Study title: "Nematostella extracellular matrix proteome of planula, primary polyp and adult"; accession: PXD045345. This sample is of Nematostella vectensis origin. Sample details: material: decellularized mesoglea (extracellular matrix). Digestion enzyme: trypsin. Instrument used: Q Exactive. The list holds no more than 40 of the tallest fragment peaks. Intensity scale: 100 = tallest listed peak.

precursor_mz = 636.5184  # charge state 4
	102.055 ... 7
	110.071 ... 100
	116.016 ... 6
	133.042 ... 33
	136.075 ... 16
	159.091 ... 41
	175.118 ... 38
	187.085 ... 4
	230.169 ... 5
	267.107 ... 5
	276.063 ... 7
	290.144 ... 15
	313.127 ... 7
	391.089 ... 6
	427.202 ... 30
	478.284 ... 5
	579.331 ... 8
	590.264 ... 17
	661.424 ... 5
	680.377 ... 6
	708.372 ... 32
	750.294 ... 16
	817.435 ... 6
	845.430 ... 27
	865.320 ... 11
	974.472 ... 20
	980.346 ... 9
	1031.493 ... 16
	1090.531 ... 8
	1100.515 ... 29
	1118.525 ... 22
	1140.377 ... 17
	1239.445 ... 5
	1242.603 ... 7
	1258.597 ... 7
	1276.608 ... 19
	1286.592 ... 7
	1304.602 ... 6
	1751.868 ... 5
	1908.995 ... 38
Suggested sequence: (tmt)-TFTEHEGSWVC(cam)DDC(cam)YHDR, very strong
Modifications: a TMT 6/10/11-plex tag on the N-terminus, carbamidomethylation on C11 and carbamidomethylation on C14
Elemental formula: C105[13C]4H152N29[15N]O37S2
Calculated monoisotopic mass: 2542.0481 Da
Precursor mass error: -1.4 ppm
Explained intensity: 88%
Species: Nematostella vectensis
Precursor neutral mass: 2542.044 Da
Residues whose order the peaks leave open: T1-F2
Identified fragments: y1 175.118, y2 290.144, y3 427.202, y4 590.264, y5 750.294, y6 865.320, y7 980.346, y8 1140.377, y9 1239.445, b2 478.284, b3 579.331, b4 708.372, b5 845.430, b6 974.472, b7 1031.493, b8 1118.525, b9 1304.602, b8-H2O 1100.515, b9-H2O 1286.592, a4 680.377, a5 817.435, a8 1090.531, a9 1276.608, int. EH 267.107, int. C(cam)D 276.063, int. C(cam)DD 391.089, Imm-E 102.055, Imm-H 110.071, Imm-C(cam) 133.042, Imm-Y 136.075, Imm-W 159.091, whole tag 230.169